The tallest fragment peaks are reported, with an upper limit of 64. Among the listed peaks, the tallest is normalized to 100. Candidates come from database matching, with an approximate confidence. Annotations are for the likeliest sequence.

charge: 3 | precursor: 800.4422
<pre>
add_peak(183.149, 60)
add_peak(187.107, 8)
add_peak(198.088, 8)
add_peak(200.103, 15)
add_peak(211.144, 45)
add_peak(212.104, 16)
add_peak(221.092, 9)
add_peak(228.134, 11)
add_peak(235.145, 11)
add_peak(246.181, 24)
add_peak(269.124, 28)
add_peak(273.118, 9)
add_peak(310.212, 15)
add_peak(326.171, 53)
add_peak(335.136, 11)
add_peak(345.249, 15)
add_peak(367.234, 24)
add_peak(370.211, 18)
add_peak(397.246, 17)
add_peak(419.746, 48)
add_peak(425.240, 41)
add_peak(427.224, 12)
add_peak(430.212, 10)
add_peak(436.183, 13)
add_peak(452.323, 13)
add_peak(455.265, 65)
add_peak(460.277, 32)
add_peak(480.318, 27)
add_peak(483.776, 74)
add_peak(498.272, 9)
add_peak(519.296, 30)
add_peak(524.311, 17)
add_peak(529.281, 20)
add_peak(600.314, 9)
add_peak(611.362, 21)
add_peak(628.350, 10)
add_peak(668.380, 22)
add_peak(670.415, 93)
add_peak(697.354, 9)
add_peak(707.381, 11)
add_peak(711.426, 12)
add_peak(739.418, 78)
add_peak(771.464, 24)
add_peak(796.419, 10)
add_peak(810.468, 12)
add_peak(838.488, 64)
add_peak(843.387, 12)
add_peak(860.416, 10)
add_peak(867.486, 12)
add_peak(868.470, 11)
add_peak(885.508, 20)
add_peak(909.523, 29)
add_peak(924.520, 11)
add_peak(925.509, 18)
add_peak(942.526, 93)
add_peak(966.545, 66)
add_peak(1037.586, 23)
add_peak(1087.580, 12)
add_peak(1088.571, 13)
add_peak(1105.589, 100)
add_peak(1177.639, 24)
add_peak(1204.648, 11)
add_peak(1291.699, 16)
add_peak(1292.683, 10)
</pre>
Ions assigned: a2 (183.149) | internal SV (187.107) | internal AGA (200.103) | b2 (211.144) | internal YG (221.092) | internal GAV (228.134) | y2 (246.181) | internal GNT (273.118) | b3 (310.212) | internal PID (326.171) | internal YGN (335.136) | y3 (345.249) | b4 (367.234) | internal PIDV (425.240) | internal YGNT (436.183) | a5 (452.323) | y4 (460.277) | b5 (480.318) | internal PIDVV (524.311) | b6 (611.362) | b7 (668.380) | y6 (670.415) | a8 (711.426) | b8 (739.418) | y7 (771.464) | b9 (838.488) | y8-H2O (867.486) | y8-NH3 (868.470) | y8 (885.508) | b10 (909.523) | y9-H2O (924.520) | y9 (942.526) | b11 (966.545) | b12 (1037.586) | y10-H2O (1087.580) | y10-NH3 (1088.571) | y10 (1105.589) | b14-H2O (1177.639) | y11 (1204.648) | y12 (1291.699)
Suggested sequence: PIVGLMGAVAGAASVYGNTPIDVVK, high, 99%
Formula: C108H179N27O32S; Error: +4.9 ppm; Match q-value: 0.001; Neutral mass: 2398.305 Da

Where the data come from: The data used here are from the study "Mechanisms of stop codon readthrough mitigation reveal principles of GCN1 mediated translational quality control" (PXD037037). Species in the dataset: Caenorhabditis elegans and Homo sapiens. Digest: trypsin. Tandem mass spectra were obtained on Q Exactive HF by means of HCD fragmentation.